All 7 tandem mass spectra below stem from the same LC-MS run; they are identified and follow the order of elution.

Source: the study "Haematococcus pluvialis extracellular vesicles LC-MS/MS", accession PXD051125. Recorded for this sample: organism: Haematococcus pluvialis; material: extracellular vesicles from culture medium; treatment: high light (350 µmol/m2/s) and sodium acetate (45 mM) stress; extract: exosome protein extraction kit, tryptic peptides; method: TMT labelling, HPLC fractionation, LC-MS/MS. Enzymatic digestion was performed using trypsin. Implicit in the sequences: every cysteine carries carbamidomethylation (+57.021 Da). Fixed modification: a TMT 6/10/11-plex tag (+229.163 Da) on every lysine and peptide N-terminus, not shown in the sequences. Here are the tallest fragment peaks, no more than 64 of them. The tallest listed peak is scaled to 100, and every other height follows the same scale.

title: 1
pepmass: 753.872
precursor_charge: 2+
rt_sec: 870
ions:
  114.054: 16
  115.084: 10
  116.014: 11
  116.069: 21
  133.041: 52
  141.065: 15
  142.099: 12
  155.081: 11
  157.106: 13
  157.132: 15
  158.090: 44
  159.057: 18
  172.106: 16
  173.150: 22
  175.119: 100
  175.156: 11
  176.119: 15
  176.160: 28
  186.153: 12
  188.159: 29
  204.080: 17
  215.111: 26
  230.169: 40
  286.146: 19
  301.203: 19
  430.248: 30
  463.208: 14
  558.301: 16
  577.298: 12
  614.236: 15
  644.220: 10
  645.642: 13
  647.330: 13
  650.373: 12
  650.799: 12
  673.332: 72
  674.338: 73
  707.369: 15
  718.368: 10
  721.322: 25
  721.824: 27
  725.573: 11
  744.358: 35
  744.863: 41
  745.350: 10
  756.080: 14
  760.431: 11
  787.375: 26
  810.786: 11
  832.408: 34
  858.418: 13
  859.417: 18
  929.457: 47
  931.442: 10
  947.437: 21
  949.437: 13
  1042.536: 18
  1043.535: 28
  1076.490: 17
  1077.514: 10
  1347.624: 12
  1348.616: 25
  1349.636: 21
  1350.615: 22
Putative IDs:
1. AEQDNAALCAGR via the M+2 peak (firm, 99%)
Elemental formula: C57[13C]4H102N19[15N]O22S
Annotated peaks: 133.041 (imm. C(cam)) | 158.090 (y(1)-NH3) | 175.119 (y(1)) | 215.111 (y(2)-NH3) | 230.169 (cleaved tag) | 286.146 (y(3)-NH3) | 301.203 (b(1)) | 430.248 (b(2)) | 463.208 (y(4)) | 558.301 (b(3)) | 647.330 (y(6)) | 673.332 (b(4)) | 674.338 (b(4) isotope) | 718.368 (y(7)) | 744.358 (precursor-NH3 2+) | 744.863 (precursor-NH3 2+ isotope) | 787.375 (b(5)) | 832.408 (y(8)) | 858.418 (b(6)) | 859.417 (b(6) isotope) | 929.457 (b(7)) | 947.437 (y(9)) | 1042.536 (b(8)) | 1043.535 (b(8) isotope)

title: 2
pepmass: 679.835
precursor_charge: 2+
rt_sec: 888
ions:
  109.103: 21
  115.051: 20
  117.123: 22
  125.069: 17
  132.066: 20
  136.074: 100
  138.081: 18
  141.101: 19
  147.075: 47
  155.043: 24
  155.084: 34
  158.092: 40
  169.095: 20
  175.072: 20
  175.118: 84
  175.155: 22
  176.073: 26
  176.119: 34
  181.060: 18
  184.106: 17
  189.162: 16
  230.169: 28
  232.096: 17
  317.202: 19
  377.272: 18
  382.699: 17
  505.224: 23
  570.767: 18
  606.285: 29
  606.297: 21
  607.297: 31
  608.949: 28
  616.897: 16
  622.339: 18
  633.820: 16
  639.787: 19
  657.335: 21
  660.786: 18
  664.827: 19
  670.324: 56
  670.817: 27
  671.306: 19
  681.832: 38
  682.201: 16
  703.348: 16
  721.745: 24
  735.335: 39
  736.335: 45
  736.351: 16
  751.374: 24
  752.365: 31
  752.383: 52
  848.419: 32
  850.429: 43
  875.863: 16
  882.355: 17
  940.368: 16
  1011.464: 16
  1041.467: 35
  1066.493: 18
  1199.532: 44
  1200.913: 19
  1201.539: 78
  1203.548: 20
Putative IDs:
1. SSSDELYGNR via the M+2 peak (firm, 99%)
Elemental formula: C53[13C]4H90N15[15N]O22
From protein: GH10 domain-containing protein (HaLaN_00034, A0A699YEZ6)
Annotated peaks: 136.074 (imm. Y) | 158.092 (y(1)-NH3) | 175.118 (y(1)) | 230.169 (cleaved tag) | 317.202 (b(1)) | 606.297 (b(4)) | 607.297 (b(4) isotope) | 622.339 (y(5)) | 670.324 (precursor-NH3 2+) | 735.335 (b(5)) | 736.335 (b(5) isotope) | 751.374 (y(6)) | 752.383 (y(6) isotope) | 848.419 (b(6)) | 1011.464 (b(7))

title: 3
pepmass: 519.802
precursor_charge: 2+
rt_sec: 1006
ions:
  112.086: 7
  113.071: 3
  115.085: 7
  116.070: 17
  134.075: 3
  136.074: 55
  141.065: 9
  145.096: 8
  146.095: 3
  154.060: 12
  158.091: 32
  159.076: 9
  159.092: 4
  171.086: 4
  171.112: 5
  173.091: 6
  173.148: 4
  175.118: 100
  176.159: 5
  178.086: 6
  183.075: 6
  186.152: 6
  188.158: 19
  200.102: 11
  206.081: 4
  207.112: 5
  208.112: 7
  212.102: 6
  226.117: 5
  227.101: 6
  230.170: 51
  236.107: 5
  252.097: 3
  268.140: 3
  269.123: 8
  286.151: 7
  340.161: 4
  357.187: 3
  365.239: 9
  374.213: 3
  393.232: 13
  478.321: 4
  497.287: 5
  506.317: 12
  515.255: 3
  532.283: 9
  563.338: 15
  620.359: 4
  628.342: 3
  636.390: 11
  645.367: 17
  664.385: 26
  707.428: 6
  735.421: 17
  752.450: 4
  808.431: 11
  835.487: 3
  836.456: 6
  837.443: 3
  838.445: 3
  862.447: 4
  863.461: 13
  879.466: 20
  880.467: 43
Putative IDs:
1. YLGTAQR via the M+1 peak (firm, 99%)
Elemental formula: C43[13C]4H77N12[15N]O13
From protein: Nucleoside phosphorylase domain-containing protein (HaLaN_06738, A0A699YWQ2)
Annotated peaks: 112.086 (imm. R-NH3) | 136.074 (imm. Y) | 141.065 (GT-H2O internal) | 145.096 (TA-CO internal) | 158.091 (y(1)-NH3) | 159.076 (GT internal) | 171.112 (LG internal) | 173.091 (TA internal) | 175.118 (y(1)) | 200.102 (AQ internal) | 230.170 (cleaved tag) | 286.151 (y(2)-NH3) | 357.187 (y(3)-NH3) | 365.239 (a(1)) | 374.213 (y(3)) | 393.232 (b(1)) | 478.321 (a(2)) | 506.317 (b(2)) | 515.255 (y(5)-NH3) | 532.283 (y(5)) | 563.338 (b(3)) | 628.342 (y(6)-NH3) | 636.390 (a(4)) | 645.367 (y(6)) | 664.385 (b(4)) | 707.428 (a(5)) | 735.421 (b(5))

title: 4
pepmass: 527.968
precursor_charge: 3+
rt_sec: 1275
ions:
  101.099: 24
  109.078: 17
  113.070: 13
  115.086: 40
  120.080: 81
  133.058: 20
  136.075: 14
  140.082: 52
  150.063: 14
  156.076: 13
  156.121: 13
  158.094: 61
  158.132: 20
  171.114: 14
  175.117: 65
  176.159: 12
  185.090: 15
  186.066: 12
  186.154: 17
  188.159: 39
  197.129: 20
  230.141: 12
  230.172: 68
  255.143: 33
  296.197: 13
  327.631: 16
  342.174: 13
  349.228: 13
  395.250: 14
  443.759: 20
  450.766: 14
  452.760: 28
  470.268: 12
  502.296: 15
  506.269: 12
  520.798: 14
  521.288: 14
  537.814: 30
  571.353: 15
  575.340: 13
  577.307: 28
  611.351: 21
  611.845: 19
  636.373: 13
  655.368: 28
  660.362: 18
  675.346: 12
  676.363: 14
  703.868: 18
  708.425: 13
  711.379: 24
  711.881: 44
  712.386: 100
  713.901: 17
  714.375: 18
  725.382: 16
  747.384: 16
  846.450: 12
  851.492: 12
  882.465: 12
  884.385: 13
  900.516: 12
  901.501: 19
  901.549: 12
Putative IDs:
1. SDKDVAFSPR via the M+2 peak (firm, 98%)
Elemental formula: C64[13C]8H116N16[15N]2O21
From protein: diacylglycerol O-acyltransferase (A0A872ZLT6)
Annotated peaks: 120.080 (imm. F) | 158.094 (y(1)-NH3) | 175.117 (y(1)) | 230.172 (cleaved tag) | 255.143 (y(2)-NH3) | 342.174 (y(3)-NH3) | 395.250 (b(3) 2+) | 443.759 (b(4)-H2O 2+) | 452.760 (b(4) 2+) | 502.296 (b(5) 2+) | 506.269 (y(4)) | 521.288 (precursor-H2O 3+) | 537.814 (b(6) 2+) | 577.307 (y(5)) | 611.351 (b(7) 2+)

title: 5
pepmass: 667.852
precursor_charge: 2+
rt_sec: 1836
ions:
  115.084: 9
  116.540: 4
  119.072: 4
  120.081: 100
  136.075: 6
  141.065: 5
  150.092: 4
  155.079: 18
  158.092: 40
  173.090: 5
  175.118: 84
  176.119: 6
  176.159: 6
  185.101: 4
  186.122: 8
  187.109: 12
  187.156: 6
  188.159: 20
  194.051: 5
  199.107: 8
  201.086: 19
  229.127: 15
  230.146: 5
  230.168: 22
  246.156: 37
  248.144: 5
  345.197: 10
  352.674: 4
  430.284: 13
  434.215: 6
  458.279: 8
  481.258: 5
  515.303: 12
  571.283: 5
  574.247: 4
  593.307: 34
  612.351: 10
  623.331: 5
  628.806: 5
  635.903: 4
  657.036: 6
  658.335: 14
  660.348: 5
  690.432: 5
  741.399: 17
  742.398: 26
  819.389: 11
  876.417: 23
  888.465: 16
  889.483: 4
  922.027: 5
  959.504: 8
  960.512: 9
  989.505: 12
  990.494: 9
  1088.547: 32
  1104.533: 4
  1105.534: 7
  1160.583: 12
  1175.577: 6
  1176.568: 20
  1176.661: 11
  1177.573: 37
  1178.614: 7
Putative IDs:
1. DLGPEFAEAR via the M+1 peak (firm, 99%)
Elemental formula: C56[13C]4H93N14[15N]O19
Annotated peaks: 120.081 (imm. F) | 158.092 (y(1)-NH3) | 173.090 (AE-CO internal) | 175.118 (y(1)) | 176.119 (y(1) isotope) | 201.086 (AE internal) | 229.127 (y(2)-NH3) | 230.168 (cleaved tag) | 246.156 (y(2)) | 345.197 (b(1)) | 352.674 (y(6)-H2O 2+) | 430.284 (a(2)) | 458.279 (b(2)) | 515.303 (b(3)) | 574.247 (PEFAE internal) | 593.307 (y(5)) | 612.351 (b(4)) | 741.399 (b(5)) | 742.398 (b(5) isotope) | 819.389 (y(7)) | 876.417 (y(8)) | 888.465 (b(6)) | 959.504 (b(7)) | 960.512 (b(7) isotope) | 989.505 (y(9)) | 1088.547 (b(8))

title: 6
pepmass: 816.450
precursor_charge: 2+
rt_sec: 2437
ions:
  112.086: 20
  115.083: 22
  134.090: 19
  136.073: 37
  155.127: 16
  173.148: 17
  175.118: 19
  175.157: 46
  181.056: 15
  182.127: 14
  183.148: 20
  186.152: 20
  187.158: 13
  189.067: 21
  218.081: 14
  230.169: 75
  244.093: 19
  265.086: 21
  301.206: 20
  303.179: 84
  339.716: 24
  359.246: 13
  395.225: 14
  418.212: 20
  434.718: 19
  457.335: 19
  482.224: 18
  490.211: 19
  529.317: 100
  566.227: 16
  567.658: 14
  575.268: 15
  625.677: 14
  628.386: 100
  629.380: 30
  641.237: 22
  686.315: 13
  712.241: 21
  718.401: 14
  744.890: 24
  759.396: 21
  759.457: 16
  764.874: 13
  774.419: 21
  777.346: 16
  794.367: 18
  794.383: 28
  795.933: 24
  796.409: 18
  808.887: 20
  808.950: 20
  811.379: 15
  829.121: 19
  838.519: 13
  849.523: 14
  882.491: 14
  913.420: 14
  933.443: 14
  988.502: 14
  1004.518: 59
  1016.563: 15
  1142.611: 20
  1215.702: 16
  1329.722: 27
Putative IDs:
1. ALDVPIVNYDQR (firm, 99%)
Elemental formula: C70[13C]4H119N18[15N]O22
Annotated peaks: 112.086 (imm. R-NH3) | 136.073 (imm. Y) | 175.118 (y(1)) | 230.169 (cleaved tag) | 301.206 (b(1)) | 303.179 (y(2)) | 418.212 (y(3)) | 529.317 (b(3)) | 628.386 (b(4)) | 777.346 (y(6)-NH3) | 794.383 (y(6)) | 838.519 (b(6)) | 1004.518 (y(8)) | 1329.722 (b(10))

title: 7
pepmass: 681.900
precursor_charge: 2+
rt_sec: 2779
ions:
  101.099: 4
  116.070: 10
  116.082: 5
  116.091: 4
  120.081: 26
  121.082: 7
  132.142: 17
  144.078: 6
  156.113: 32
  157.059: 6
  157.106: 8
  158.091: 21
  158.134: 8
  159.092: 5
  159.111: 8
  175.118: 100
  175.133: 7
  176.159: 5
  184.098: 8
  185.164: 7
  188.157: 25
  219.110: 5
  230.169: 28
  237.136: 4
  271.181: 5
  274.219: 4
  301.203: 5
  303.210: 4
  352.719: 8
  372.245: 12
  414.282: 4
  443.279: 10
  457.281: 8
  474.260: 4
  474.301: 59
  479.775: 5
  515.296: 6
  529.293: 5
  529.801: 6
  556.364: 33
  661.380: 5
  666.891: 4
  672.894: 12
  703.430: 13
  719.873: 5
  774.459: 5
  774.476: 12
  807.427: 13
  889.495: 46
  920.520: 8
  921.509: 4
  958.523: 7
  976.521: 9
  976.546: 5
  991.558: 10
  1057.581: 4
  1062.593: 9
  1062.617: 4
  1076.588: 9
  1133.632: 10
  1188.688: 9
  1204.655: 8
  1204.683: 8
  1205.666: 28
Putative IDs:
1. AAALFADSVLR (firm, 99%)
Elemental formula: C59[13C]4H104N15[15N]O17
From protein: Malate dehydrogenase (HaLaN_00470, A0A699Y9B5)
Annotated peaks: 120.081 (imm. F) | 157.106 (y(1)-H2O) | 158.091 (y(1)-NH3) | 175.118 (y(1)) | 219.110 (FA internal) | 230.169 (cleaved tag) | 271.181 (y(2)-NH3) | 301.203 (b(1)) | 372.245 (b(2)) | 443.279 (b(3)) | 457.281 (y(4)-NH3) | 474.301 (y(4)) | 556.364 (b(4)) | 672.894 (precursor-H2O 2+) | 703.430 (b(5)) | 774.476 (b(6)) | 807.427 (y(7)) | 889.495 (b(7)) | 920.520 (y(8)) | 958.523 (b(8)-H2O) | 976.521 (b(8)) | 991.558 (y(9)) | 1057.581 (b(9)-H2O) | 1062.593 (y(10)) | 1188.688 (b(10))